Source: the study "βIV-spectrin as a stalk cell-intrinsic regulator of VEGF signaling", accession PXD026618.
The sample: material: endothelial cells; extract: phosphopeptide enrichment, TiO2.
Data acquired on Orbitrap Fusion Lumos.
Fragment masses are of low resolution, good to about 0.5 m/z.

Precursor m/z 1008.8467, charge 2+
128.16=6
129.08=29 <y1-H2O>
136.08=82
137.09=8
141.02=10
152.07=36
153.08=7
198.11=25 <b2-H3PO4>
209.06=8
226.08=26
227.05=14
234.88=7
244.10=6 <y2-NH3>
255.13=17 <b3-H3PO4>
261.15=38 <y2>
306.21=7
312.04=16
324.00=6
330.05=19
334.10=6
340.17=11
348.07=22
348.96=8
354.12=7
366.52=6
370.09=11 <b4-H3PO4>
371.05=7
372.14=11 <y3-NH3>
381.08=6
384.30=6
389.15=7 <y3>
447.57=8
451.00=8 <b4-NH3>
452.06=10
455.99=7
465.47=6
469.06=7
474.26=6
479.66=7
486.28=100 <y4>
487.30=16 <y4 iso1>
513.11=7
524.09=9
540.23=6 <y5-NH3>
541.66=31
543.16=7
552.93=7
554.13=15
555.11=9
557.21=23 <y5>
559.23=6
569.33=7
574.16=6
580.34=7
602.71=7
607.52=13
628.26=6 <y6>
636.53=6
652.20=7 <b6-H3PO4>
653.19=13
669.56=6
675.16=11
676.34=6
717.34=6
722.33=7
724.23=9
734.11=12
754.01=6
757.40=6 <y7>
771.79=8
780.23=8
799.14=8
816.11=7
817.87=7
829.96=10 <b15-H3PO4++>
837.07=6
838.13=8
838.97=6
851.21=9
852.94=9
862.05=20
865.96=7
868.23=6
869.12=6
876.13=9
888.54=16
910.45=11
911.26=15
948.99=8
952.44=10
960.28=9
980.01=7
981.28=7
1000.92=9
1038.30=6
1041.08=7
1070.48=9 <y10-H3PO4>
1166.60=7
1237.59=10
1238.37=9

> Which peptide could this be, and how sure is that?
1. S[+79.9663]KGDS[+79.9663]DVS[+79.9663]DEEAAPQNK [almost certain, 99%]

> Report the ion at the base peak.
The ion at m/z 486.28 is y4, corresponding to the last 4 residues (PQNK), charge 1+.

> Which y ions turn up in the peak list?
y2, y3, y4, y5, y6 and y7.